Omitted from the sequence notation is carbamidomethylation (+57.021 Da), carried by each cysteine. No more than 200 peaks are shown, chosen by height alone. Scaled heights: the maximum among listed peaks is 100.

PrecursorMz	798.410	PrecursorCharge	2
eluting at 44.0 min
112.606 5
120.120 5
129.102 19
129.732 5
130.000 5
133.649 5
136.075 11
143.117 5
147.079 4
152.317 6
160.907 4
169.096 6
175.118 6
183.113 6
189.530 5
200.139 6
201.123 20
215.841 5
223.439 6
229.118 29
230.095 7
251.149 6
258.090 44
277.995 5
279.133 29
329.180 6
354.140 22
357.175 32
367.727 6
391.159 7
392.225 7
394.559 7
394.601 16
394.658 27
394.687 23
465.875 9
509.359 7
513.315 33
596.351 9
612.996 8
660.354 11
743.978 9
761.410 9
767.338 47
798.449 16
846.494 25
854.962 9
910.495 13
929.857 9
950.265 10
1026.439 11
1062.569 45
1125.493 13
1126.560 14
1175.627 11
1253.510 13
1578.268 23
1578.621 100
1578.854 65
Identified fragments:
* 175.118 = y1
* 201.123 = a2
* 229.118 = b2
* 329.180 = a3
* 357.175 = b3
* 513.315 = y4
* 596.351 = y5-CH4SO
* 660.354 = y5
* 846.494 = y7-CH4SO
* 910.495 = y7
* 1062.569 = y9-CH4SO
* 1126.560 = y9
Top hit: LDQISEHLM[Oxidation]PQLR
Confidence in the match: 99%
Elemental formula: C68H114N20O22S | Calculated mass: 1594.8137 Da | Explained intensity: 26% | Cleavages seen: 7 of 12 | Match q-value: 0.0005 | Protein match: Vacuolar ATP synthase subunit e, putative (G4M0F7) | Residues: 199-211

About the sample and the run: The material is from Schistosoma mansoni. Experimental condition: material: esophageal fragment of adult worm; time: adult, 45 days after mouse infection. Proteins were digested with trypsin. The measurements were made on Q Exactive HF.